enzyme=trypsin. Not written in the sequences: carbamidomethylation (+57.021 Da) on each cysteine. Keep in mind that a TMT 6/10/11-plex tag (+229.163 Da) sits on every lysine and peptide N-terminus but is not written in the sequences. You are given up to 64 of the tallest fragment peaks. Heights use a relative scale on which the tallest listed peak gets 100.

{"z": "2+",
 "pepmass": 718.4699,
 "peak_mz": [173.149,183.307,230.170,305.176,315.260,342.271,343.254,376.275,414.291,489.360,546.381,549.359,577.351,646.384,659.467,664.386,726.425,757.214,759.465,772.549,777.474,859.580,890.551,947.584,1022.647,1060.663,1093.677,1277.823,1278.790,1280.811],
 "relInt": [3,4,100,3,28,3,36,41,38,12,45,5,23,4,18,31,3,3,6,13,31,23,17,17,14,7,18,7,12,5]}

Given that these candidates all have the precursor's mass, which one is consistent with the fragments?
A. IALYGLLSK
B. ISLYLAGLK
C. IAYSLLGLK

C fits best.

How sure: 0.99
Annotation: 230.170 = intact tag; 546.381 = y3; 376.275 = y1; 414.291 = b2; 343.254 = b1; 664.386 = b4; 777.474 = b5; 315.260 = a1; 577.351 = b3; 859.580 = y6; 659.467 = y4; 1093.677 = y8; 890.551 = b6; 947.584 = b7; 1022.647 = y7; 772.549 = y5; 489.360 = y2; 1060.663 = b8; 759.465 = b5-H2O; 549.359 = a3; 646.384 = b4-H2O